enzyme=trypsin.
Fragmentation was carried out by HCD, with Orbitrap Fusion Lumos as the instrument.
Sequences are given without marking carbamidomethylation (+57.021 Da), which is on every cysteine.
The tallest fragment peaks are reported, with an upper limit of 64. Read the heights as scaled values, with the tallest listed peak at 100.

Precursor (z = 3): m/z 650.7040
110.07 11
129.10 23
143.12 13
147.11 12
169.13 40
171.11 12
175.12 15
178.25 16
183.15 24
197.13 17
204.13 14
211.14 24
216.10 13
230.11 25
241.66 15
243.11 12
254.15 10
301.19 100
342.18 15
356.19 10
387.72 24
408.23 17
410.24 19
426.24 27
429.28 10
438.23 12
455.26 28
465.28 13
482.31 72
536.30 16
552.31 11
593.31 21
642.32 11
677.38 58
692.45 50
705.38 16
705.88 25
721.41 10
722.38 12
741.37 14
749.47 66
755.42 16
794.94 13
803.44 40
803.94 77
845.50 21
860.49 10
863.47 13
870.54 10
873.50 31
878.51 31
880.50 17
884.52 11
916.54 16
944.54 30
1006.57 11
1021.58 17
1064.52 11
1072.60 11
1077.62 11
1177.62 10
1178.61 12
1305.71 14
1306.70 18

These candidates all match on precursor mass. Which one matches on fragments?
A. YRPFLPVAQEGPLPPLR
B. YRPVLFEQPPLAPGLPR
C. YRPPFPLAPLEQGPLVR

YRPFLPVAQEGPLPPLR, candidate A. Matches among the b and y ions: 13 for A, 1 for B and 2 for C.

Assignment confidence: 99%
What each peak is:
* 482.31 = y4
* 749.47 = y7
* 677.38 = b5
* 692.45 = y6
* 878.51 = y8
* 873.50 = b7
* 944.54 = b8
* 387.72 = b6²⁺
* 845.50 = a7
* 916.54 = a8
* 241.66 = y4²⁺
* 175.12 = y1
* 465.28 = y4-NH3
* 1072.60 = b9
* 1077.62 = y10
* 1006.57 = y9
Another precursor seems to contribute: VGNALPLSQIPVGTMVHNVELKPGK, charge 4, m/z 650.37; its peaks: y1 147.11, y2 204.13, y3 301.19, b4 342.18, y4 429.28, b5 455.26, b6 552.31, y8 884.52, y9 1021.58